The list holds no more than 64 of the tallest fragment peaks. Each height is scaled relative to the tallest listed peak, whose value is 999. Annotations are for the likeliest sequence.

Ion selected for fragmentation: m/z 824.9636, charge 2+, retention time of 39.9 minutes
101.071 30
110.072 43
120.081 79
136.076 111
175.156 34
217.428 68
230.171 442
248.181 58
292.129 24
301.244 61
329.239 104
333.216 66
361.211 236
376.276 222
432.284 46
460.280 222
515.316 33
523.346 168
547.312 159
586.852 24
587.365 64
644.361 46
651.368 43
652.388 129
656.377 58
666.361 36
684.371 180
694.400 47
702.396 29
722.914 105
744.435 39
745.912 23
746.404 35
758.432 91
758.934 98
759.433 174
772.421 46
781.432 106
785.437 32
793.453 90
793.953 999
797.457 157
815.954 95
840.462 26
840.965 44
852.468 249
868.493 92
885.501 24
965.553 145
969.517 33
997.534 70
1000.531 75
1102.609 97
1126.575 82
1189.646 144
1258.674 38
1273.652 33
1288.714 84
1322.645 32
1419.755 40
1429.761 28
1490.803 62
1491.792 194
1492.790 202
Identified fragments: 376.28 [y1 +K(+229.16)], 523.35 [y2 +F], 652.39 [y3 +E], 781.43 [y4 +E], 852.47 [y5 +A], 965.55 [y6 +L], 1102.61 [y7 +H], 1189.65 [y8 +S], 1288.71 [y9 +V], 361.21 [b1 +(+229.16)-M], 460.28 [b2 +V], 547.31 [b3 +S], 684.37 [b4 +H], 797.46 [b5 +L], 868.49 [b6 +A], 997.53 [b7 +E], 1126.58 [b8 +E], 1273.65 [b9 +F], 666.36 [b4-H2O], 333.22 [a1], 432.28 [a2], 656.38 [a4], 815.95 [precursor-H2O^2+], 110.07 [imm(H)], 120.08 [imm(F)], 230.17 [whole tag]
Best match: (+229.16)-MVSHLAEEFK(+229.16) (very strong, 99%)
Modified residues: a TMT 6/10/11-plex tag on the N-terminus and a TMT 6/10/11-plex tag on K10 | Theoretical neutral mass: 1647.9060 Da | Share of listed intensity explained: 51% | Backbone bonds with an ion: 9 of 9 | Organism: Rattus norvegicus

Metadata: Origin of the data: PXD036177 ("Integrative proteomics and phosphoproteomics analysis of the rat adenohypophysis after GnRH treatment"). Source organism: Rattus norvegicus. Recorded for this sample: material: adenohypophysis; multiplexed conditions: negative control and GnRH (gonadorelin) treated. The proteins had been digested by trypsin. MS instrument: Q Exactive HF | fragmentation: HCD.